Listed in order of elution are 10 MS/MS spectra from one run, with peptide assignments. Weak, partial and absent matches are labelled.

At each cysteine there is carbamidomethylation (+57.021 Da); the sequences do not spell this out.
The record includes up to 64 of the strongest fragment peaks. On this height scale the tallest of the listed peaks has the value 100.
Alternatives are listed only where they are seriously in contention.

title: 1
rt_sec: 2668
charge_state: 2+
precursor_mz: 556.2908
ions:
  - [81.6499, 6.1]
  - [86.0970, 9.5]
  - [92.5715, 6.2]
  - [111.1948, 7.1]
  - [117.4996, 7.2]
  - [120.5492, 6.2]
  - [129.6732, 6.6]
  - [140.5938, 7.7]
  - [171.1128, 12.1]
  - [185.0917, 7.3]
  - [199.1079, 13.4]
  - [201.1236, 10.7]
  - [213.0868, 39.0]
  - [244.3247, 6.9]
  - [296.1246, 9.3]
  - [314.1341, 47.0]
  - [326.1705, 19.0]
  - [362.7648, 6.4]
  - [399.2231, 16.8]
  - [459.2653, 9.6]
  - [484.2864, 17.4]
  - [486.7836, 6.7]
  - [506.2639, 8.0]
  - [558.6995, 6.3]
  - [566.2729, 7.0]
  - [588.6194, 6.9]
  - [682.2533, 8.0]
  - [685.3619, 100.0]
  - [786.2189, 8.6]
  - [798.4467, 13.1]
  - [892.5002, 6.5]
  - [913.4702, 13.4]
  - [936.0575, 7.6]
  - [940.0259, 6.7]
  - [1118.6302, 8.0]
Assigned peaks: y5 (685.3619); y6 (798.4467); b2 (185.0917); b3 (314.1341); b3-H2O (296.1246); L/I immonium (86.0970)
Plausible peptides:
#1 SPEIYLAYR (prob. 90%)
Matched intensity: 39%; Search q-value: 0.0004

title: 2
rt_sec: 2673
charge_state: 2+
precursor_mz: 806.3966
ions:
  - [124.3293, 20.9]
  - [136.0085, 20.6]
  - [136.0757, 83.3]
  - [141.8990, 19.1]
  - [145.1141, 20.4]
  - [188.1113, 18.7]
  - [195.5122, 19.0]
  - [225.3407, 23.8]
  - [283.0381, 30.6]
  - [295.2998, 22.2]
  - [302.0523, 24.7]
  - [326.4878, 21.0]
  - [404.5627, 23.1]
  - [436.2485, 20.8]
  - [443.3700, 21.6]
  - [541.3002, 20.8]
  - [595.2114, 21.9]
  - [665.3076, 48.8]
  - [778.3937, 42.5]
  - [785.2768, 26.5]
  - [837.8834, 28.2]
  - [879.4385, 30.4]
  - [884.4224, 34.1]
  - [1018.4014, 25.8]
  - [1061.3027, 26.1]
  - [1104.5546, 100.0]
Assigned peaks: y6 (665.3076); y7 (778.3937); y8 (879.4385); y10 (1104.5546); Y immonium (136.0757)
Plausible peptides:
#1 IGYSSPQTLSDQSTK (prob. 90%)
Matched intensity: 38%; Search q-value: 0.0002

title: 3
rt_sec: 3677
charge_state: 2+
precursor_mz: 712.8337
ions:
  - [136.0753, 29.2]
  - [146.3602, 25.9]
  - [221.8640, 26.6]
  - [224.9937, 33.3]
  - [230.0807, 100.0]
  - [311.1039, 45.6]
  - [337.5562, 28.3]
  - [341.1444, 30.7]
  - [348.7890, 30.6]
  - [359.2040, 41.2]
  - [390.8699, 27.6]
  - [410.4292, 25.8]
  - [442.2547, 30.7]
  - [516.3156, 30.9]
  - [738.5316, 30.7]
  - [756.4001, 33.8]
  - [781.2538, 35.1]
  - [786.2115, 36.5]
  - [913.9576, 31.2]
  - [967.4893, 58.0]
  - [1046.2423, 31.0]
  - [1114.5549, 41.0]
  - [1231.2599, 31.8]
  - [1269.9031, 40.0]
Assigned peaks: y3 (359.2040); y7 (756.4001); y10 (967.4893); y11 (1114.5549); b2 (311.1039); Y immonium (136.0753)
Plausible peptides:
#1 YM(+15.99)FGPGPSNVPSR (prob. 90%)
Matched intensity: 28%; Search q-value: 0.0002

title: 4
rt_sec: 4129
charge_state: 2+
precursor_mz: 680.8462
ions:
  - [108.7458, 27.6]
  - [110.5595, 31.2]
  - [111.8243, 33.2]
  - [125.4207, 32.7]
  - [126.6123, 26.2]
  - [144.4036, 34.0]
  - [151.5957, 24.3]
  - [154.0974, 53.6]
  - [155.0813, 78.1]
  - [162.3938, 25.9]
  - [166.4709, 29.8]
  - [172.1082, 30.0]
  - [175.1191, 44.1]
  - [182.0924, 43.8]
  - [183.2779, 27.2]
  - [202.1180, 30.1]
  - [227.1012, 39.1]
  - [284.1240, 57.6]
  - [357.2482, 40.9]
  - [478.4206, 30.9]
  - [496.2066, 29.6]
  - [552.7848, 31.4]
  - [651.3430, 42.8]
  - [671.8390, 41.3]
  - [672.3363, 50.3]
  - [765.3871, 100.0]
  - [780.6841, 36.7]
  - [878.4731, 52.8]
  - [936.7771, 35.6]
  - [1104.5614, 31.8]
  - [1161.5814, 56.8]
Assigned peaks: y1 (175.1191); y5 (651.3430); y6 (765.3871); y7 (878.4731); y9 (1104.5614); y9++ (552.7848); y10 (1161.5814); b2-H2O (182.0924); a2 (172.1082); precursor-H2O++ (671.8390); precursor-NH3++ (672.3363); GP internal (155.0813); PE internal (227.1012); GPE internal (284.1240)
Plausible peptides:
#1 QAGPELNTFVER (prob. 99%)
Matched intensity: 56%; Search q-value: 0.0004

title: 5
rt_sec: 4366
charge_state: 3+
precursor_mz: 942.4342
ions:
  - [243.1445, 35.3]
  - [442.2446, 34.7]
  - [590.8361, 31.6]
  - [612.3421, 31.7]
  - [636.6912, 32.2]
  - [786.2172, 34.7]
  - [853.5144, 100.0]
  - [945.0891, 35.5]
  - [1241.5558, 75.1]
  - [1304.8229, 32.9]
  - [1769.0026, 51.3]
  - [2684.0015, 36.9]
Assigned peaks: b11 (1241.5558)
Plausible peptides:
#1 QQSLMTSHGRDCRMQADSLGDLYR (prob. 60%)
#2 something unlisted (prob. 40%)

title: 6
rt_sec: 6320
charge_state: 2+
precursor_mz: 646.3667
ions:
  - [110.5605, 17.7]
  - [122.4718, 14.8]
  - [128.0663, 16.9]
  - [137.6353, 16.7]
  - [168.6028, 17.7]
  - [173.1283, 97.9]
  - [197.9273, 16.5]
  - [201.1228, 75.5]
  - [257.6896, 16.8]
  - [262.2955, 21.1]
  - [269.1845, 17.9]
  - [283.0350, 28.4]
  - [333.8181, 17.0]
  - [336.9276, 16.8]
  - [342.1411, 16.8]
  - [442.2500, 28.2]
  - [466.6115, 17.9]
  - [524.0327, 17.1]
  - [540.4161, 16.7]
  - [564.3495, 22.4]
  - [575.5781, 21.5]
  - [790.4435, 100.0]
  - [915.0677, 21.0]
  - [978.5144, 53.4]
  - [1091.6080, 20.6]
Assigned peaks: y4 (564.3495); y6 (790.4435); y8 (978.5144); y9 (1091.6080); b2 (201.1228); a2 (173.1283)
Plausible peptides:
#1 SLLSTPEILYR (prob. 90%)
Matched intensity: 51%; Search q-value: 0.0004

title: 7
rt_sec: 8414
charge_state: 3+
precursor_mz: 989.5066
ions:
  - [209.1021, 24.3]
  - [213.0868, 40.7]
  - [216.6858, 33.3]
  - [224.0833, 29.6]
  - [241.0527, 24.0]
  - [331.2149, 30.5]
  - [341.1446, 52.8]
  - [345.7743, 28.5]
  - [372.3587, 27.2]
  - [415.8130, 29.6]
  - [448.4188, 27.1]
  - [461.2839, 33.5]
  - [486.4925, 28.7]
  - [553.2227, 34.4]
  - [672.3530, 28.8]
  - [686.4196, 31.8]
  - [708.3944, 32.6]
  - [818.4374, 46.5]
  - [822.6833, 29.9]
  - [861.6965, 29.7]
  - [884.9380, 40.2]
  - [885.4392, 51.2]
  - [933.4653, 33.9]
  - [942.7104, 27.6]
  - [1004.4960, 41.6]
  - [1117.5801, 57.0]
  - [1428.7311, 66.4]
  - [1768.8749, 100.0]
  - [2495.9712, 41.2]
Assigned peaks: y3 (461.2839); y6 (818.4374); y7 (933.4653); y8 (1004.4960); y9 (1117.5801); y12 (1428.7311); y15 (1768.8749); y15++ (884.9380); PQD internal (341.1446); PQDPD internal (553.2227); y15++ isotope (885.4392)
Plausible peptides:
#1 STGNPILLDSSIPQDPDVLADVEEWKK (prob. 90%)
Matched intensity: 51%; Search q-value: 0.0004

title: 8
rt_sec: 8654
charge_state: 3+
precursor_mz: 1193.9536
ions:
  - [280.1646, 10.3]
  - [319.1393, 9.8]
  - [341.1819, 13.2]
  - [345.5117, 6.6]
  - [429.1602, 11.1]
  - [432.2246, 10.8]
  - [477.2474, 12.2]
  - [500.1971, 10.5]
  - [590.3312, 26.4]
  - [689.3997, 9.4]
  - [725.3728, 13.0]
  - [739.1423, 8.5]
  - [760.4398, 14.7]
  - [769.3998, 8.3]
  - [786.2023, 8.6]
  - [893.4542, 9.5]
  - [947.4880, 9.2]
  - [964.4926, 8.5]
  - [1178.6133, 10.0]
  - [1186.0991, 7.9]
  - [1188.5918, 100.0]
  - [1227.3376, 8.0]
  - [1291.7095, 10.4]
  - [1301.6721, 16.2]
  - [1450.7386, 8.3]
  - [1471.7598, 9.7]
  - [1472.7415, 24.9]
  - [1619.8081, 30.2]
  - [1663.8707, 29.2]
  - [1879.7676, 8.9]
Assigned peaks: y4 (477.2474); y5 (590.3312); y6 (689.3997); y7 (760.4398); y11 (1188.5918); y12 (1301.6721); y14 (1472.7415); y15 (1619.8081); y28++ (1471.7598); b11 (1178.6133); b12 (1291.7095); b16 (1663.8707); FGN internal (319.1393); PDK internal (341.1819); PTDD internal (429.1602); FGNL internal (432.2246); PTDDA internal (500.1971)
Plausible peptides:
#1 LTPNPDKPMIALSIGDPTVFGNLPTDDAVLQAMK (prob. 90%)
Matched intensity: 75%; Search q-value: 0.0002

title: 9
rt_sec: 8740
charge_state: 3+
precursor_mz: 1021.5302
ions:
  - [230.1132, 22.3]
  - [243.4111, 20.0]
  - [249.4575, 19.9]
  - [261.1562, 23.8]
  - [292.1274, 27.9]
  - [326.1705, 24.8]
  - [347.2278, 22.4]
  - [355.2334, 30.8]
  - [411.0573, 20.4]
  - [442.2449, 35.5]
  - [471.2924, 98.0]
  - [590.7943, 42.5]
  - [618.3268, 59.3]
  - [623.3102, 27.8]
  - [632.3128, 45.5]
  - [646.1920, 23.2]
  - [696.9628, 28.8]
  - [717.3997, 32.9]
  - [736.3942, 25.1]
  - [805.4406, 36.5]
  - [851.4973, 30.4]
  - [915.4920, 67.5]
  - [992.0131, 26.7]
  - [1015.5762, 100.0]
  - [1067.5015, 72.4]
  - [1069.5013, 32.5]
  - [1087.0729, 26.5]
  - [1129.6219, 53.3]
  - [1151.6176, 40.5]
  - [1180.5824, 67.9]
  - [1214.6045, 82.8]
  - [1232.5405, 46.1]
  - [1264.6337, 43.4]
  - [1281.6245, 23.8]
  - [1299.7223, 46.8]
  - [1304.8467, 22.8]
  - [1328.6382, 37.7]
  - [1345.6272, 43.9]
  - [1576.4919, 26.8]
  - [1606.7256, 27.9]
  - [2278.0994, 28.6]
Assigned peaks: y2 (261.1562); y4 (471.2924); y5 (618.3268); y6 (717.3997); y8 (915.4920); y11 (1214.6045); y12 (1328.6382); b6 (623.3102); b7 (736.3942); b10 (1067.5015); b11 (1180.5824); b11++ (590.7943); b12 (1281.6245); y8-CH4SO (851.4973); b12-H2O++ (632.3128); TQ internal (230.1132); QLL internal (355.2334)
Plausible peptides:
#1 DGIHSLLESDLTQLLVNPSDPTVM(+15.99)PLNK (prob. 90%)
Matched intensity: 49%; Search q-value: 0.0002

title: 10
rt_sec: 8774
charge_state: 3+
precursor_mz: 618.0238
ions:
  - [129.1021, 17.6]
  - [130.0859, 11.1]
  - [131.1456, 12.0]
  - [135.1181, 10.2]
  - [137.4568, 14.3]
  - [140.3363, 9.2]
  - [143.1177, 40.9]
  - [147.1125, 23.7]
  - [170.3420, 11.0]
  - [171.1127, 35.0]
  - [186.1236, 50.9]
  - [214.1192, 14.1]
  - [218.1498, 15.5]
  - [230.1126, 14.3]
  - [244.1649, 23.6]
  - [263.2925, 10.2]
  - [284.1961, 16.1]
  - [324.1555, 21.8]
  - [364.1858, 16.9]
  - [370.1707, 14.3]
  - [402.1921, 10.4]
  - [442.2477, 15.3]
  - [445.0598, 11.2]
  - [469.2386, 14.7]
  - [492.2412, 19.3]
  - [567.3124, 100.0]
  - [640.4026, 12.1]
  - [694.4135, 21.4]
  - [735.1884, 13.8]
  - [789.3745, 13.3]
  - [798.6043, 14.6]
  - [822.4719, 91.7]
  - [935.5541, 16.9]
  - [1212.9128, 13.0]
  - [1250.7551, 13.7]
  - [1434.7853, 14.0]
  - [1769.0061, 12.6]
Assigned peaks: y1 (147.1125); y2 (218.1498); y6 (694.4135); y8 (822.4719); y9 (935.5541); b2 (171.1127); b3 (284.1961); y1-H2O (129.1021); y1-NH3 (130.0859); a2 (143.1177); ATG internal (230.1126); SYL internal (364.1858)
Plausible peptides:
#1 GLLFSATGAVLGASYLLAK (prob. 90%)
Matched intensity: 41%; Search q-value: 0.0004

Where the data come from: The sample was prepared from Sparus aurata. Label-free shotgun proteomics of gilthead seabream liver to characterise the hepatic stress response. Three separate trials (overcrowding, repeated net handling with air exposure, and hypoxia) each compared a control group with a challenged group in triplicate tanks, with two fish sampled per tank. Enzyme: trypsin. Instrument | Q Exactive.